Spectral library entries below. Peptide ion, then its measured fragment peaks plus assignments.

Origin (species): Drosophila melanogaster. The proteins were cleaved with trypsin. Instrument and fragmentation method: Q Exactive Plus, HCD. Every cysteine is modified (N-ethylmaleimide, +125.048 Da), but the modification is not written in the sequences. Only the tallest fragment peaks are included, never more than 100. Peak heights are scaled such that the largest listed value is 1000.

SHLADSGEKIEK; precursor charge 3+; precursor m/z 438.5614
97.169  134
101.072  36
102.055  98 E immonium
110.072  268 H immonium
120.082  39
127.087  97
128.107  37
129.103  1000 y1-H2O
130.086  257 y1-NH3
136.076  110
145.061  67
147.113  455 y1
152.071  38
155.118  79
157.061  37
157.134  243
166.061  78
167.093  57
171.112  43
173.055  36
173.128  68
175.090  83
175.119  141
185.128  171
187.072  60
197.103  91 a2
203.066  98
203.085  42
207.087  42 b2-H2O
208.072  114
219.116  80
225.098  640 b2
239.150  63
240.134  62
244.166  44
254.150  101
256.177  41
258.145  63 y2-H2O
260.087  38 int(DSG)
276.167  37
288.203  42
299.099  58
316.679  40
336.678  37
338.182  124 b3
346.198  43
363.215  50
370.135  80
377.215  150
381.206  44
382.219  36
389.240  56 y3
394.876  52
395.208  104
395.719  318 y7²⁺
403.891  59
409.550  229 y11³⁺
416.209  215
416.685  41
418.869  39
421.215  103
425.222  49
426.977  41
429.146  65
429.753  227
432.572  102
432.890  36 precursor-NH3³⁺
433.234  50
453.233  51 y8²⁺
474.246  83
488.752  154 y9²⁺
490.298  265
496.247  46
504.292  71
517.334  72 y4
519.767  42 b10²⁺
524.247  200 b5
530.339  37
532.294  38
532.756  119
536.287  47 y10-H2O²⁺
545.293  346 y10²⁺
561.336  71
563.302  52
582.794  37
591.814  69
593.315  50
600.817  113
618.357  121
620.315  108
632.352  53
633.309  47
635.754  36
672.351  96
675.380  185
691.388  97
703.399  45 y6
747.427  179
762.426  116
905.458  53 y8
Reliability: secure

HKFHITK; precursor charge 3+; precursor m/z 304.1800
63.796  75
63.798  38
69.071  97
70.066  137
71.050  20
71.086  84
72.082  60
74.061  37 y1²⁺
84.045  57
84.081  246 K-NH3 immonium
85.065  27
86.097  660 L/I immonium
88.040  16
89.060  22
90.948  24
97.170  25
99.081  18
101.108  15 K immonium
102.055  57
108.959  22
110.072  227 H immonium
111.117  1000
112.087  15
113.060  25
113.133  24
115.087  16
116.071  17 y2-NH3²⁺
120.081  73 F immonium
123.117  17
127.050  20
129.103  202 y1-H2O
130.086  81 y1-NH3
136.076  17
147.113  157 y1
151.977  17
156.077  62
157.134  37
171.138  16
175.119  130
179.000  22
189.992  16
190.132  28
191.021  22
193.055  17
196.004  16
199.169  385
199.180  103
203.128  18
207.016  17
207.031  80
208.908  20
209.033  65
209.049  21
209.891  16
209.999  17
214.629  15
215.139  16
224.034  18
224.903  20
225.887  23
232.003  17
246.019  16
246.628  106
247.657  15
248.161  54 y2
249.655  20 y4²⁺
252.065  43
253.129  98
255.952  22
261.650  53
264.065  16
268.978  29
274.086  33
275.648  96 b4²⁺
280.868  24
280.960  16
285.853  39
286.151  18
287.043  16
287.135  17
298.921  16
318.193  76
321.868  17
332.190  60 b5²⁺
333.173  29
348.180  21
355.701  16
361.245  17 y3
364.215  49
368.198  39
381.224  70
382.714  16 b6²⁺
391.722  26
393.211  22
395.196  17
420.758  16
428.250  25
450.247  16
492.250  46
494.308  42
Reliability: probable

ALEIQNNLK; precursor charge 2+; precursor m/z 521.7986
74.061  74
84.045  109 E-H2O immonium
84.081  186 K-NH3 immonium
86.097  1000 L/I immonium
91.058  57
97.170  83
101.071  113 Q immonium
102.055  131 E immonium
104.053  28
110.072  224
112.088  47
115.087  34
120.081  283
129.102  238 y1-H2O
130.086  73 y1-NH3
136.076  291
143.118  38
147.113  165 y1
152.071  67
157.134  678 a2
158.093  30
167.056  179
168.055  37
169.053  45
169.097  41
173.129  45
175.119  230
183.077  31
185.129  344 b2
185.165  37
187.071  28
193.097  63
197.128  101
199.181  47
200.104  35
201.124  42
209.092  50
209.104  60
209.128  35
215.139  112
221.129  74
223.064  50
225.124  31
233.165  43
242.150  33
243.134  65
251.151  33
260.197  45 y2
265.155  102
272.172  29
283.144  160
292.151  68
299.062  315
301.059  319
311.140  74
314.171  102 b3
317.194  33
331.209  84
344.977  30
346.975  49
353.182  30
359.029  35
361.027  70
365.218  30 y6²⁺
365.687  72
374.240  30 y3
387.272  36
408.739  31
409.184  33
415.038  30
417.036  101
446.237  36
447.216  52
456.784  48
471.256  30 y4-NH3
480.741  34
482.309  55
488.282  93 y4
488.610  47
499.719  32
504.251  32
514.945  28
515.280  72
515.612  36
526.782  38
543.362  35
565.299  35
583.296  70
598.333  34
599.316  68 y5-NH3
616.342  122 y5
650.879  31
702.325  32
727.354  29
729.427  192 y6
730.365  66
740.365  29
840.456  28 y7-H2O
841.433  67
858.468  368 y7
Reliability: secure

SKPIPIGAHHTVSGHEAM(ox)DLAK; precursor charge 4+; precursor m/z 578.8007
167.056  25
175.119  97
183.149  517
189.087  24
197.129  73
198.124  70 b2-H2O
209.104  79
211.144  176
216.134  239 b2
225.124  52
235.144  95
239.095  66
257.124  34
263.139  37
288.203  27
289.162  28
299.062  54
331.234  39 y3
338.098  25
353.182  171
355.070  161
355.125  51
356.070  182
357.067  110
368.666  26
372.152  34
403.204  31
419.995  27
426.220  29
433.138  40
443.200  37
448.205  44
456.717  53 y8-H2O²⁺
457.215  57 y8-H2O²⁺+i
460.226  397
465.723  37 y8²⁺
469.735  34
472.986  25
475.003  37
476.263  29 int(PIGAH)
481.241  29
488.319  71
506.261  25
514.274  71
536.769  30
536.954  61
546.269  36
556.268  28
556.757  41
559.297  125
559.766  34
559.933  50
568.806  31
569.300  145
570.310  37
572.638  25
574.299  39 precursor-H2O⁴⁺
596.267  103
602.642  35
608.312  86
612.299  35
617.362  69
623.643  117
629.308  26
629.645  1000 y18³⁺
638.306  25
664.335  30 y6
667.336  24 y19³⁺
667.674  42 y19³⁺+i
674.323  140
686.381  28
699.690  65 y20³⁺
704.395  114
706.336  38 y13²⁺
736.325  44
738.346  28
747.355  29
748.879  31
766.362  28
774.866  45 y14²⁺
778.850  34
779.351  40
785.360  32
793.373  59 y7
802.383  140
810.385  29 y15²⁺
823.359  28
835.396  36
838.895  199 y16²⁺
839.407  25
870.912  60
894.395  125
895.433  34 y17²⁺
911.962  117 y18-CH4SO²⁺
917.492  31
934.959  94 y18-H2O²⁺
938.465  32
943.962  454 y18²⁺
947.489  32
1074.489  26 y10
Reliability: secure

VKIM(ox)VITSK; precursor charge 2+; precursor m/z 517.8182
72.082  176 V immonium
74.061  22 T immonium
84.045  59
84.081  226 K-NH3 immonium
86.097  314 L/I immonium
86.100  18
88.040  28
97.040  35
97.168  22
97.171  45
98.024  34
101.072  33
101.108  25 K immonium
102.055  63
110.072  107
112.087  24
115.087  21
120.081  33
129.097  25
129.102  1000 y1-H2O
130.087  87 y1-NH3
136.076  67
143.082  21
145.098  41
147.113  252 y1
155.082  36
157.134  38
159.113  19
167.056  69
173.092  21
173.129  29
175.119  68
183.150  41
194.056  30
197.129  24
201.124  20
216.134  19 y2-H2O
226.119  77
228.171  147 b2
230.082  50
234.145  66 y2
239.095  53
240.135  29
242.186  20
244.129  26
247.109  21
258.145  37
260.197  42
268.166  34
270.181  26
285.135  20
299.062  179
311.106  52
322.162  47
335.193  63 y3
341.256  46 b3
344.977  20
357.213  23
360.196  37 int(IM(ox)V)
370.688  148
391.724  62
395.256  36
398.775  18
415.038  40
430.239  18
430.774  47
435.767  31
436.286  30 y8-CH4SO²⁺
439.225  18
448.278  37 y4
468.284  272 y8²⁺
469.752  23
473.283  18 int(IM(ox)VI)
482.309  105
484.819  22
485.296  131
485.821  47 precursor-CH4SO²⁺
488.289  22 b4
508.764  19
508.814  40 precursor-H2O²⁺
509.308  29 precursor-NH3²⁺
547.348  41 y5
563.337  29
603.373  26
610.405  25
630.383  35 y6-CH4SO
643.317  90
646.344  18
662.249  27
676.421  31
694.380  69 y6
697.355  18
723.487  71
740.369  57
743.466  140 y7-CH4SO
775.341  47
791.436  20
792.442  20
807.464  283 y7
841.480  31
Reliability: secure